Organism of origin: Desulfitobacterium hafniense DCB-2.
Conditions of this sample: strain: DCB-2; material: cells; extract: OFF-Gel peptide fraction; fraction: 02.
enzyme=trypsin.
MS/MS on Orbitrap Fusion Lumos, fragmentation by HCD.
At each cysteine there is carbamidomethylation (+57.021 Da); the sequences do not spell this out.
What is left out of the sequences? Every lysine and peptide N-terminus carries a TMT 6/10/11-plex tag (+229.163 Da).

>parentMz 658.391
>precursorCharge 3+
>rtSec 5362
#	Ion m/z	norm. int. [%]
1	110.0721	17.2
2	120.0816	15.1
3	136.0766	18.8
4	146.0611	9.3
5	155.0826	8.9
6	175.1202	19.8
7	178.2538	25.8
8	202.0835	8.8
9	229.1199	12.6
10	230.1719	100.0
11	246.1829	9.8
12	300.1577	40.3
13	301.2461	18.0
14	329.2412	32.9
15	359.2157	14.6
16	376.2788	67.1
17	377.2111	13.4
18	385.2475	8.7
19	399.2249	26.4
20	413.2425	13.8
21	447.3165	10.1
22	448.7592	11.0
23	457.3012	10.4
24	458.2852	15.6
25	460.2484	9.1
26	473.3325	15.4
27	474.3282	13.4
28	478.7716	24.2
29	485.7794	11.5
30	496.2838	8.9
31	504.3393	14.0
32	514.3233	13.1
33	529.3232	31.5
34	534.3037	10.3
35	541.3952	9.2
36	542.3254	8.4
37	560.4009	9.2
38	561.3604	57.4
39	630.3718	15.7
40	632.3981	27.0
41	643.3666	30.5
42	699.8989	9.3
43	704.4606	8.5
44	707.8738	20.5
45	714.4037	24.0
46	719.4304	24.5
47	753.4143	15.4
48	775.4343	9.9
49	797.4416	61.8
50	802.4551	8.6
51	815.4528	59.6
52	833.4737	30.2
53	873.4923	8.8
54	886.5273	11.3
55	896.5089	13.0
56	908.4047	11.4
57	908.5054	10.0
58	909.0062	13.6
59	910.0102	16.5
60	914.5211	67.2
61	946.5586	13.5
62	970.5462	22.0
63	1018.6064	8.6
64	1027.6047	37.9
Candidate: VGQEATVIINSAGQK, probability 99%
Elemental formula: C80[13C]8H151N21[15N]2O27 | Calculated monoisotopic mass: 1972.1359 Da | Matched intensity: 54% | Bonds covered: 13 of 14 | Species: Desulfitobacterium hafniense | Residues the ladder does not order: G2-Q3
Fragment matches: 202.08: int. NS | 230.17: cleaved tag | 301.25: a1 | 329.24: b1 | 376.28: y1 | 385.25: int. ATVI | 504.34: y2 | 514.32: b3 | 561.36: y3 | 632.40: y4 | 643.37: b4 | 714.40: b5 | 719.43: y5 | 797.44: b6-18 | 815.45: b6 | 833.47: y6 | 886.53: a7 | 896.51: b7-18 | 914.52: b7 | 946.56: y7 | 1027.60: b8